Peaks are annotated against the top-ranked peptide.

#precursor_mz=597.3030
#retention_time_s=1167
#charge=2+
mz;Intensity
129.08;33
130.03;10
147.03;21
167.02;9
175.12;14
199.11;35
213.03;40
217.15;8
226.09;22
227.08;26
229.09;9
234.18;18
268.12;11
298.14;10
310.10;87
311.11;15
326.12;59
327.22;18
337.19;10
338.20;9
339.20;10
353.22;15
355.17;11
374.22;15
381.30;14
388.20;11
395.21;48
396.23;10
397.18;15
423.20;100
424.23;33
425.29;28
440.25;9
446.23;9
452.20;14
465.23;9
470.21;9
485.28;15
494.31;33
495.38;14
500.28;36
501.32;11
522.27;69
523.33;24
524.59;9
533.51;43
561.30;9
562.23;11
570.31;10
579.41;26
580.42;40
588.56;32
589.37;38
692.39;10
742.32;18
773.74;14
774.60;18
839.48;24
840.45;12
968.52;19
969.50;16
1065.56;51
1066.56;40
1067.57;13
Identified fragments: y1-H2O+ (129.08), y1+ (147.03), y2-NH3+ (217.15), b2+ (226.09), y2+ (234.18), b3-H2O+ (337.19), b3+ (355.17), y4+ (465.23), b4-NH3+ (485.28), y9++ (533.51), y5-H2O+ (561.30), y5-NH3+ (562.23), y5+ (579.41), parent-H2O++ (588.56), y6+ (692.39), y7+ (839.48), y7+ isotope (840.45), y8+ (968.52), y9+ (1065.56), y9+ isotope (1066.56)
ID: KPEFINCQSK
Estimated confidence: 99%
Mods: none
Explained intensity: 29%
Bonds covered: 8 of 9
Protein's organism: Mus musculus
Order not shown by the fragments: C7-Q8

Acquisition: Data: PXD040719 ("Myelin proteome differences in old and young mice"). The sample originates from Mus musculus. Digest: trypsin. The mass spectrometer used was Orbitrap Fusion Lumos, with HCD as the fragmentation method. Fragments were measured at unit resolution, so match them within 0.5 m/z.